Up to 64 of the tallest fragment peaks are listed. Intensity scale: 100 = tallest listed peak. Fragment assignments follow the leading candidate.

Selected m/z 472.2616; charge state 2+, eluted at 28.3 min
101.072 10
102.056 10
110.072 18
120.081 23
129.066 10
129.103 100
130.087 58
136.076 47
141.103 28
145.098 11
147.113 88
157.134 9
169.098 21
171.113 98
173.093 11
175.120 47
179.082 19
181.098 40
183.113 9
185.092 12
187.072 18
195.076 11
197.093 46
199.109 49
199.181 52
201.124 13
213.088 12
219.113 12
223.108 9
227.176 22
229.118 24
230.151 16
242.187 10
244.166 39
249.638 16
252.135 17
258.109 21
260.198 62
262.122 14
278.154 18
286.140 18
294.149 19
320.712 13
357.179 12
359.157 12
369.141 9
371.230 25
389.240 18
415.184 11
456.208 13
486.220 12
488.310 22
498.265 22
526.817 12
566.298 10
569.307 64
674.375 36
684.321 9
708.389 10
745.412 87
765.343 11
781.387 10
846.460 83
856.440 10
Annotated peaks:
m/z 147.113: y1
m/z 260.198: y2
m/z 389.240: y3
m/z 488.310: y4
m/z 674.375: y6
m/z 745.412: y7
m/z 846.460: y8
m/z 199.109: b2
m/z 456.208: b5
m/z 684.321: b7
m/z 129.103: y1-18
m/z 130.087: y1-17
m/z 242.187: y2-18
m/z 371.230: y3-18
m/z 181.098: b2-18
m/z 252.135: b3-18
m/z 171.113: a2
m/z 101.072: int AG-28
m/z 129.066: int AG
m/z 145.098: int TA-28
m/z 173.093: int TA
m/z 187.072: int GE
m/z 201.124: int EV-28
m/z 229.118: int EV
m/z 258.109: int AGE
m/z 286.140: int GEV
m/z 357.179: int AGEV
m/z 359.157: int TAGE
m/z 415.184: int GEVE
m/z 102.056: immonium E
Suggested sequence: PTAGEVELK (prob. 99%)
Modifications: none
Formula: C41H70N10O15
Theoretical neutral mass: 942.5022 Da
Intensity explained: 59%
Protein: ATP-binding cassette sub-family A member 6 (ABCA6, Q8N139)
Position in protein: 1339-1347
Organism: Homo sapiens
Neutral mass: 942.509 Da

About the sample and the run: Origin (species): Homo sapiens. Sample conditions: method: Q Exactive, LC-MS/MS. The protease here was trypsin. Peptides were fragmented with HCD.